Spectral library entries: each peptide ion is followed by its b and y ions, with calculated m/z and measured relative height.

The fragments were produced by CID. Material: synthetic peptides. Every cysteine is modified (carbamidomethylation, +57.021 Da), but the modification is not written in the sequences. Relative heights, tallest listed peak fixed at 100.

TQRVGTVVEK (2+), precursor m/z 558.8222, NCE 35
MZ=230.114|INT=4 "b2";
MZ=276.155|INT=23 "y2";
MZ=371.714|INT=6 "b7++";
MZ=375.224|INT=21 "y3";
MZ=386.215|INT=10 "b3";
MZ=421.248|INT=3 "b8++";
MZ=444.269|INT=3 "y8++";
MZ=474.292|INT=5 "y4";
MZ=485.283|INT=10 "b4";
MZ=508.298|INT=5 "y9++";
MZ=542.305|INT=6 "b5";
MZ=575.340|INT=2 "y5";
MZ=632.361|INT=10 "y6";
MZ=643.352|INT=8 "b6";
MZ=731.430|INT=11 "y7";
MZ=742.421|INT=56 "b7";
MZ=841.489|INT=100 "b8";
MZ=887.531|INT=6 "y8";
MZ=970.532|INT=80 "b9"

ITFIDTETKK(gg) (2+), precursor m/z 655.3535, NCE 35
MZ=215.139|INT=6 "b2";
MZ=261.156|INT=23 "y1";
MZ=362.207|INT=16 "b3";
MZ=389.251|INT=11 "y2";
MZ=418.211|INT=3 "y6++";
MZ=475.292|INT=19 "b4";
MZ=490.298|INT=51 "y3";
MZ=525.279|INT=4 "b9++";
MZ=548.288|INT=80 "y8++";
MZ=590.318|INT=30 "b5";
MZ=598.812|INT=45 "y9++";
MZ=619.341|INT=31 "y4";
MZ=691.366|INT=6 "b6";
MZ=720.389|INT=36 "y5";
MZ=820.409|INT=11 "b7";
MZ=835.416|INT=100 "y6";
MZ=921.456|INT=13 "b8";
MZ=948.500|INT=38 "y7";
MZ=1049.551|INT=9 "b9";
MZ=1095.568|INT=35 "y8";
MZ=1196.616|INT=2 "y9"

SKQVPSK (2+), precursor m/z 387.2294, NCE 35
MZ=147.113|INT=8 "y1";
MZ=216.134|INT=44 "b2";
MZ=222.134|INT=2 "b4++";
MZ=234.145|INT=3 "y2";
MZ=279.666|INT=1 "y5++";
MZ=314.177|INT=2 "b6++";
MZ=331.198|INT=60 "y3";
MZ=344.193|INT=24 "b3";
MZ=430.266|INT=29 "y4";
MZ=443.261|INT=30 "b4";
MZ=540.314|INT=14 "b5";
MZ=558.325|INT=100 "y5";
MZ=627.346|INT=11 "b6"

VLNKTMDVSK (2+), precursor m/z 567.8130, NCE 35
MZ=213.160|INT=11 "b2";
MZ=234.145|INT=9 "y2";
MZ=290.144|INT=6 "y5++";
MZ=333.213|INT=15 "y3";
MZ=344.197|INT=2 "b6++";
MZ=404.715|INT=4 "y7++";
MZ=448.240|INT=11 "y4";
MZ=455.298|INT=51 "b4";
MZ=461.737|INT=100 "y8++";
MZ=518.279|INT=45 "y9++";
MZ=556.345|INT=7 "b5";
MZ=579.281|INT=11 "y5";
MZ=680.328|INT=72 "y6";
MZ=687.386|INT=4 "b6";
MZ=802.413|INT=10 "b7";
MZ=808.423|INT=1 "y7";
MZ=901.481|INT=9 "b8";
MZ=922.466|INT=50 "y8";
MZ=988.513|INT=5 "b9";
MZ=1035.550|INT=1 "y9"

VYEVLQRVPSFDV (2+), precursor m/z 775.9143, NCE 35
MZ=263.139|INT=1 "b2";
MZ=380.182|INT=2 "y3";
MZ=392.182|INT=5 "b3";
MZ=491.250|INT=2 "b4";
MZ=542.811|INT=2 "b9++";
MZ=564.266|INT=81 "y5";
MZ=586.327|INT=2 "b10++";
MZ=604.334|INT=5 "b5";
MZ=644.848|INT=3 "y11++";
MZ=659.861|INT=11 "b11++";
MZ=663.335|INT=37 "y6";
MZ=717.375|INT=39 "b12++";
MZ=726.380|INT=4 "y12++";
MZ=732.393|INT=6 "b6";
MZ=819.436|INT=7 "y7";
MZ=888.494|INT=42 "b7";
MZ=947.495|INT=8 "y8";
MZ=987.562|INT=100 "b8";
MZ=1060.579|INT=4 "y9";
MZ=1159.647|INT=3 "y10";
MZ=1171.647|INT=2 "b10";
MZ=1318.715|INT=2 "b11"